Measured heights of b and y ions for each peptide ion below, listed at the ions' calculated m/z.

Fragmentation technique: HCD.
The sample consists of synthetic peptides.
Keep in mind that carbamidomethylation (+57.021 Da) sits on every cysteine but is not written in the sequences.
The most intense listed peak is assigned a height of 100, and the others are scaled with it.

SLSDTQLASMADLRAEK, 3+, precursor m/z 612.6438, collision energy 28
147.113	1	y1
201.123	16	b2
308.692	1	y5²⁺
510.761	2	y9²⁺
546.279	4	y10²⁺
602.821	7	y11²⁺
616.378	4	y5
666.851	5	y12²⁺
717.375	14	y13²⁺
731.405	4	y6
774.888	11	y14²⁺
802.442	6	y7
818.404	100	y15²⁺
933.482	4	y8
1020.514	11	y9
1091.551	12	y10
1204.635	4	y11

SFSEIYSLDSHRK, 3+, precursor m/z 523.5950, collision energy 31
147.113	2	y1
235.108	28	b2
264.156	4	y4²⁺
303.214	4	y2
321.670	2	y5²⁺
322.140	3	b3
378.212	4	y6²⁺
421.728	10	y7²⁺
440.273	4	y3
451.182	1	b4
503.259	32	y8²⁺
527.305	17	y4
559.801	30	y9²⁺
624.323	15	y10²⁺
642.332	17	y5
667.839	100	y11²⁺
741.373	4	y12²⁺
755.416	10	y6
842.448	25	y7
1005.511	20	y8
1118.595	4	y9

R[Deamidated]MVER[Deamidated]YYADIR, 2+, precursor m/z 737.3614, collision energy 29
175.119	11	y1
288.203	96	y2
289.133	15	b2
388.201	13	b3
400.701	1	y6²⁺
403.230	14	y3
474.267	24	y4
479.243	3	y7²⁺
517.244	5	b4
543.764	3	y8²⁺
593.299	6	y9²⁺
637.330	69	y5
650.306	3	b10²⁺
658.819	4	y10²⁺
674.329	1	b5
800.394	100	y6
957.479	24	y7
1086.521	39	y8
1185.590	27	y9
1299.604	4	b10
1316.630	5	y10

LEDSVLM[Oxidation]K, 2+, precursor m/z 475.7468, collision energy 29
147.113	7	y1
243.134	45	b2
294.148	18	y2
358.161	6	b3
407.232	18	y3
506.301	5	y4
544.261	2	b5
593.333	17	y5
708.360	100	y6
837.402	45	y7

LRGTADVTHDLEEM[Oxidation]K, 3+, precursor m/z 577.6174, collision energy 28
147.113	16	y1
294.148	29	y2
307.666	3	b6²⁺
357.201	3	b7²⁺
407.725	7	b8²⁺
423.191	3	y3
459.205	49	y7²⁺
476.254	19	b9²⁺
509.729	16	y8²⁺
533.767	77	b10²⁺
552.233	7	y4
559.263	33	y9²⁺
590.309	30	b11²⁺
614.326	90	b6
654.831	63	b12²⁺
665.317	18	y5
713.394	40	b7
719.352	100	b13²⁺
731.330	6	y13²⁺
780.344	41	y6
792.870	23	b14²⁺
814.442	47	b8
917.403	23	y7
1018.451	3	y8

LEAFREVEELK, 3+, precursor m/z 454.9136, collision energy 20
147.113	2	y1
243.134	27	b2
260.197	7	y2
314.171	2	b3
451.751	1	y7²⁺
518.282	1	y4
525.285	7	y8²⁺
552.272	2	b9²⁺
560.803	100	y9²⁺
625.325	42	y10²⁺

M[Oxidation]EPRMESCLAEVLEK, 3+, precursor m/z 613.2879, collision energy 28
147.113	5	y1
276.155	10	y2
277.085	14	b2
389.239	3	y3
395.665	9	b6²⁺
401.239	4	y7²⁺
488.308	10	y4
519.196	9	b8²⁺
575.738	5	b9²⁺
617.350	16	y5
688.388	48	y6
781.389	100	y13²⁺
801.472	20	y7
845.911	3	y14²⁺
877.354	4	b7
1037.385	16	b8

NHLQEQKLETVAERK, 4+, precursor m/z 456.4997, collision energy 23
147.113	2	y1
152.111	10	y2²⁺
252.109	18	b2
252.150	21	y4²⁺
301.685	7	y5²⁺
303.214	4	y2
311.651	2	b5²⁺
352.208	8	y6²⁺
358.549	2	y9³⁺
365.193	8	b3
401.235	9	y10³⁺
416.730	3	y7²⁺
432.257	20	y3
439.728	2	b7²⁺
473.272	14	y8²⁺
486.935	4	y12³⁺
493.252	9	b4
496.270	6	b8²⁺
503.294	100	y4
524.630	32	y13³⁺
537.319	11	y9²⁺
559.629	5	b14³⁺
560.791	21	b9²⁺
570.316	6	y14³⁺
611.315	54	b10²⁺
622.294	13	b5
660.849	7	b11²⁺
665.870	7	y11²⁺
703.410	3	y6
750.353	8	b6
760.889	2	b13²⁺

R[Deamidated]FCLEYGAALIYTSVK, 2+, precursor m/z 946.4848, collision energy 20
147.113	4	y1
246.181	7	y2
305.161	24	b2
333.213	15	y3
434.261	20	y4
465.191	18	b3
578.276	16	b4
597.324	59	y5
707.318	29	b5
710.408	33	y6
794.408	26	y14²⁺
823.492	29	y7
867.942	10	y15²⁺
870.381	16	b6
894.529	35	y8
927.403	8	b7
965.567	27	y9
998.440	11	b8
1022.588	100	y10
1069.477	9	b9
1182.561	7	b10
1185.651	94	y11
1295.645	13	b11
1314.694	58	y12
1427.778	27	y13
1458.709	6	b12
1559.756	2	b13
1587.809	19	y14